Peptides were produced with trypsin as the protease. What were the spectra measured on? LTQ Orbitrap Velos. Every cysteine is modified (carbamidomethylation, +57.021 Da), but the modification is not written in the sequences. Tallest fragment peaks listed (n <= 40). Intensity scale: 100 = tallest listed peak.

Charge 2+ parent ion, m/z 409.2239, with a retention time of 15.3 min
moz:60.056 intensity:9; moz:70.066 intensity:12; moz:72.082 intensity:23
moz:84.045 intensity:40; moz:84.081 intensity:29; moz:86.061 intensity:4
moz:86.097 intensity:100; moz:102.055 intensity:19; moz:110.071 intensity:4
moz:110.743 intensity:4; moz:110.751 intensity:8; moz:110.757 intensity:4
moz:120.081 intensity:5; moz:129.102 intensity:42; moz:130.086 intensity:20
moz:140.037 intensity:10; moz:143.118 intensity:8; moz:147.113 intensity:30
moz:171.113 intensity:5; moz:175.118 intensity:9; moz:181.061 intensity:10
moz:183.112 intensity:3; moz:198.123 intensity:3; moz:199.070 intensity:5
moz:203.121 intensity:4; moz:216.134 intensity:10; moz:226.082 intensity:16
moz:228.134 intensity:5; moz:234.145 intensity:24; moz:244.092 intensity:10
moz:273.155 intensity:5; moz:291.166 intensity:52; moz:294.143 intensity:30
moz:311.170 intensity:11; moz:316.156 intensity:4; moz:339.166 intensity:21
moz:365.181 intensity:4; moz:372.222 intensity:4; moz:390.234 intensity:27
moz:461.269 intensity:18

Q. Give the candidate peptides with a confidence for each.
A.
- ENLAVGSK, probability 99%

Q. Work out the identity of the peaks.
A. immonium L/I at 86.097, y3 at 291.166, y1-H2O at 129.102, immonium E-H2O at 84.045, y1 at 147.113, immonium K-NH3 at 84.081, y4 at 390.234, y2 at 234.145, immonium V at 72.082, b3-H2O at 339.166, y1-NH3 at 130.086, a1 at 102.055, y5 at 461.269, b2-H2O at 226.082, b2 at 244.092, y2-H2O at 216.134, internal AV-CO at 143.118, y3-H2O at 273.155, internal AV at 171.113, internal NL at 228.134, y4-H2O at 372.222